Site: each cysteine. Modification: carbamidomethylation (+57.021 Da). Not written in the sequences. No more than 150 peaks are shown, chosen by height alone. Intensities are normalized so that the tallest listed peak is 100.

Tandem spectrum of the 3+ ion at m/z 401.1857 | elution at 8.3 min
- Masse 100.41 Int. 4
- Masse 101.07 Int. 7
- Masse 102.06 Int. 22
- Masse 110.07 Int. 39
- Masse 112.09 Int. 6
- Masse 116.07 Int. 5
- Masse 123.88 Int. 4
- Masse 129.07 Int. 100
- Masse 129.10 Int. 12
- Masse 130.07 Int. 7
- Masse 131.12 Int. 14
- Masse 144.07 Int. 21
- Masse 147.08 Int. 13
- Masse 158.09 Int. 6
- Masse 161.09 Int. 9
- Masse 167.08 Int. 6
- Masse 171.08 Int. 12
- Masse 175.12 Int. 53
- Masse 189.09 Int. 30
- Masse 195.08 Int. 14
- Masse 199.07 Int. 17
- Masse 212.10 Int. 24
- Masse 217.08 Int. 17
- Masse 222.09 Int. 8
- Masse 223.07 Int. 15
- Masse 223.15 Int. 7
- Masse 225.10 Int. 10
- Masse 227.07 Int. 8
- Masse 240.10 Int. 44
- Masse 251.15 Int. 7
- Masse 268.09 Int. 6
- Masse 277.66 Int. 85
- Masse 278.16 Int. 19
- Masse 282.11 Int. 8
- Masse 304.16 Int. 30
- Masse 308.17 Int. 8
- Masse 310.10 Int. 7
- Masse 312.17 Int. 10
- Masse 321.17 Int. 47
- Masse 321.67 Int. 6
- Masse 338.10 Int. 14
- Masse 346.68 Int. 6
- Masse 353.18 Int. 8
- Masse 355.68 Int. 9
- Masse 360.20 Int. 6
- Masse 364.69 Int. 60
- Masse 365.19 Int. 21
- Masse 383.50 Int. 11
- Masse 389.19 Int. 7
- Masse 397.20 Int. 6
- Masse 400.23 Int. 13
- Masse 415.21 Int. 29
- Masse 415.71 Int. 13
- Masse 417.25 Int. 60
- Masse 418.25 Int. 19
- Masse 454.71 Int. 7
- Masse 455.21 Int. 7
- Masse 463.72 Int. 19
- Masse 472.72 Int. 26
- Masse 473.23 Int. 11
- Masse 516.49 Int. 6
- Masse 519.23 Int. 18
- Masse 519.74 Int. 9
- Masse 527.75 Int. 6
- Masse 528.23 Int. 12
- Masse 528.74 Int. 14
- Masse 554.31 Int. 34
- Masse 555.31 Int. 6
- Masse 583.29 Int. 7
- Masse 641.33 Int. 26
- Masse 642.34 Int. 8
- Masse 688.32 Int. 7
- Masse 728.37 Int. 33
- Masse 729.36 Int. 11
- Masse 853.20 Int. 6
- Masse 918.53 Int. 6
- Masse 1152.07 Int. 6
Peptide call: EQDTSSHLER
Match probability: 0.99
Close rivals: none in contention
Modifications: none
Molecular formula: C47H76N16O21
Calculated mass: 1200.5371 Da
Error: -1.5 ppm
Intensity explained: 65%
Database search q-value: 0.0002
Measured neutral mass: 1200.535 Da
Residues the ladder does not order: E1-Q2
Interpreted peaks: 101.07 (imm. Q); 102.06 (a1); 110.07 (imm. H); 112.09 (imm. R-NH3); 158.09 (y1-NH3); 161.09 (int TS-CO); 171.08 (int TS-H2O); 175.12 (y1); 189.09 (int TS); 199.07 (int DT-H2O); 217.08 (int DT); 223.15 (int HL-CO); 225.10 (int SH); 240.10 (b2-H2O); 251.15 (int HL); 277.66 (y4++); 278.16 (y4++ 13C); 304.16 (y2); 312.17 (y5-H2O++); 321.17 (y5++); 321.67 (y5++ 13C); 355.68 (y6-H2O++); 364.69 (y6++); 365.19 (y6++ 13C); 415.21 (y7++); 415.71 (y7++ 13C); 417.25 (y3); 418.25 (y3 13C); 463.72 (y8-H2O++); 472.72 (y8++); 473.23 (y8++ 13C); 527.75 (y9-H2O++); 554.31 (y4); 555.31 (y4 13C); 641.33 (y5); 642.34 (y5 13C); 728.37 (y6)

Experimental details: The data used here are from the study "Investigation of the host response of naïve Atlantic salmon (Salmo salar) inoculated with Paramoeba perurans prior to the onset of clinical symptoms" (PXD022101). Species of origin: Salmo salar. Recorded for this sample: material: blood serum. Digestion enzyme: trypsin. The measurements used Q Exactive as the mass spectrometer and HCD for fragmentation.